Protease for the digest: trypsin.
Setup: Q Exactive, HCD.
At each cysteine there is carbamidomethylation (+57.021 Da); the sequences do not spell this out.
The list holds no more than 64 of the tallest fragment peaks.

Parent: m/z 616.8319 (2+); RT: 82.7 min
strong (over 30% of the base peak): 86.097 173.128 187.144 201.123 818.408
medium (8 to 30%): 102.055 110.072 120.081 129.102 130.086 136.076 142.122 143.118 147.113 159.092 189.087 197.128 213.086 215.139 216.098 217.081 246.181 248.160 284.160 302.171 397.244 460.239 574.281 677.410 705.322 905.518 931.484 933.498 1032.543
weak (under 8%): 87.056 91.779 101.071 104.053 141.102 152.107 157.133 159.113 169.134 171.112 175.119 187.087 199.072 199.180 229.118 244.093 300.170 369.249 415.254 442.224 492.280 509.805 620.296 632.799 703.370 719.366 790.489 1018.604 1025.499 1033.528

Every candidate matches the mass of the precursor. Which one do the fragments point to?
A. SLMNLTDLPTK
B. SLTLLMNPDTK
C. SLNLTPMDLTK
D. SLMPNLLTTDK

Answer: B
Looking at matched b and y ions, we get 4 for A, 11 for B, 4 for C and 3 for D.

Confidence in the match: 99%
Matched peaks: 86.097 is Imm-L/I, 87.056 is Imm-N, 104.053 is Imm-M, 129.102 is y1-H2O, 130.086 is y1-NH3, 147.113 is y1, 173.128 is a2, 187.144 is int LT-CO, 189.087 is int DT-CO, 197.128 is int LT-H2O, 199.072 is int DT-H2O, 201.123 is b2, 213.086 is int PD, 215.139 is int LT, 217.081 is int DT, 248.160 is y2, 284.160 is b3-H2O, 302.171 is b3, 397.244 is b4-H2O, 415.254 is b4, 442.224 is y4-H2O, 460.239 is y4, 574.281 is y5, 705.322 is y6, 818.408 is y7, 931.484 is y8, 1032.543 is y9